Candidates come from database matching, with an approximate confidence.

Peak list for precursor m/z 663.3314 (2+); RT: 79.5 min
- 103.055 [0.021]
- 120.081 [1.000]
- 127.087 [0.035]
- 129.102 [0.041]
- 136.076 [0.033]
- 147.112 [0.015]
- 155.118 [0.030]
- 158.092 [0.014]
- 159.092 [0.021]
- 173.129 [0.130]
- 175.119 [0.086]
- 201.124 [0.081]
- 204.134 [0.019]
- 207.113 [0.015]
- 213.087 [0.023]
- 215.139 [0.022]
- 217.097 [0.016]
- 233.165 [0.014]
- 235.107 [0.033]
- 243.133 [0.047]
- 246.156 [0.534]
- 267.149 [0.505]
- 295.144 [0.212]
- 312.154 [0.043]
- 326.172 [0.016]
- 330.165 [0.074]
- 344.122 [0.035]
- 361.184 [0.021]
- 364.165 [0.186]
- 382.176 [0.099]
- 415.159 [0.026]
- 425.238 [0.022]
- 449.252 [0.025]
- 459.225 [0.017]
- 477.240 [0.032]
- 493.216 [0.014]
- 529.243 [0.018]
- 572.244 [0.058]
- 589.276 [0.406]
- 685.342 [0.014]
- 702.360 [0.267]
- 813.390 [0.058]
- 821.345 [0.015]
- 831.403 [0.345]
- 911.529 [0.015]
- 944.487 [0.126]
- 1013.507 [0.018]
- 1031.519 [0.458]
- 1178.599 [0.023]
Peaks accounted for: y1 = 175.119, y2 = 246.156, y3 = 361.184, y5 = 589.276, y6 = 702.360, y7 = 831.403, y8 = 944.487, y9 = 1031.519, b2 = 295.144, b3 = 382.176, y1-NH3 = 158.092, y5-NH3 = 572.244, y7-H2O = 813.390, y9-H2O = 1013.507, b3-H2O = 364.165, a2 = 267.149, internal-SI-CO = 173.129, internal-SI = 201.124, internal-FS-CO = 207.113, internal-IE-CO = 215.139, internal-FS-H2O = 217.097, internal-FS = 235.107, internal-IE = 243.133, internal-SIE-H2O = 312.154, internal-SIE = 330.165, Imm-F = 120.081
Putative peptide: FFSIELPMDAR
Confidence: firm
Calculated monoisotopic mass: 1324.6486 Da | Mass error: -0.2 ppm | Matched intensity: 90% | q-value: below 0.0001 | Measured neutral mass: 1324.648 Da | Order not shown by the fragments: P7-M8

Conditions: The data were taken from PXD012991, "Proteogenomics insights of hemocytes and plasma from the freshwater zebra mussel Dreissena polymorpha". Sample from Dreissena polymorpha. The peptides result from digestion with trypsin. Which instrument? Q Exactive.